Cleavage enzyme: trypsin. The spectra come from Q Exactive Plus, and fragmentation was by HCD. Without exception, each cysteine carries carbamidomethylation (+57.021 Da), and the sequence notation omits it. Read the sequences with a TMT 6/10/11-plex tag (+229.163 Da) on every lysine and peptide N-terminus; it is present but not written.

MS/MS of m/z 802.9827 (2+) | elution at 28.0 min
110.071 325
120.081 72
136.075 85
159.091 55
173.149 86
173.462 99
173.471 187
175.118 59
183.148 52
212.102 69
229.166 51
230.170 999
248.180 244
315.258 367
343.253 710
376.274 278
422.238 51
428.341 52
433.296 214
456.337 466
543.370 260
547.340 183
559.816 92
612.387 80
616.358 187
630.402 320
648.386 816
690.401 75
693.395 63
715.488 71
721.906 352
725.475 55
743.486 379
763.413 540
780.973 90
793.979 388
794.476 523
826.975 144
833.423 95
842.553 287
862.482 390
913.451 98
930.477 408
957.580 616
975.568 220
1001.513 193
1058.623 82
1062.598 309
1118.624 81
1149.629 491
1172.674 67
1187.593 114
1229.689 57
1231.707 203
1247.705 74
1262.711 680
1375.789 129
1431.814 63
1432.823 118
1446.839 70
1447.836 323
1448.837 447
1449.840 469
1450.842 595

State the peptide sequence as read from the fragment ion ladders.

Precursor record: m/z 802.9827 | charge 2+ | neutral mass 1603.951 Da.

The y-ion series, read from the C-terminus, with a start of 19.018 (water plus a proton):
y1 376.274: +357.256 = K(+229.16)
y2 433.296: +57.022 = G
y3 547.340: +114.044 = N
y4 648.386: +101.046 = T
y5 763.413: +115.027 = D
y6 862.482: +99.069 = V
y7 975.568: +113.086 = L/I
y8 1062.598: +87.030 = S
y9 1149.629: +87.031 = S
y10 1262.711: +113.082 = L/I
Gap from the last y ion to MH+: 342.25 = L/I with the terminal +229.16

Starting from a proton (1.007), the b series reads from the N-terminus:
b1 343.253: +342.246 = L/I with the terminal +229.16
b2 456.337: +113.084 = L/I
b3 543.370: +87.033 = S
b4 630.402: +87.032 = S
b5 743.486: +113.084 = L/I
b6 842.553: +99.067 = V
b7 957.580: +115.027 = D
b8 1058.623: +101.043 = T
b9 1172.674: +114.051 = N
b10 1229.689: +57.015 = G
MH+ minus water minus the last b ion: 357.26 = K(+229.16)

Match: ILSSLVDTNGK, calculated mass 1603.955 Da. The ladders do not distinguish L from I.

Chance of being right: 0.99
Fragment annotation:
y1: 376.274
y2: 433.296
y3: 547.340
y4: 648.386
y5: 763.413
y6: 862.482
y7: 975.568
y8: 1062.598
y9: 1149.629
y10: 1262.711
b1: 343.253
b2: 456.337
b3: 543.370
b4: 630.402
b5: 743.486
b6: 842.553
b7: 957.580
b8: 1058.623
b9: 1172.674
b10: 1229.689
b4-H2O: 612.387
b5-H2O: 725.475
a1: 315.258
a2: 428.341
a5: 715.488
p-H2O^2+: 793.979
p-NH3^2+: 794.476
whole tag: 230.170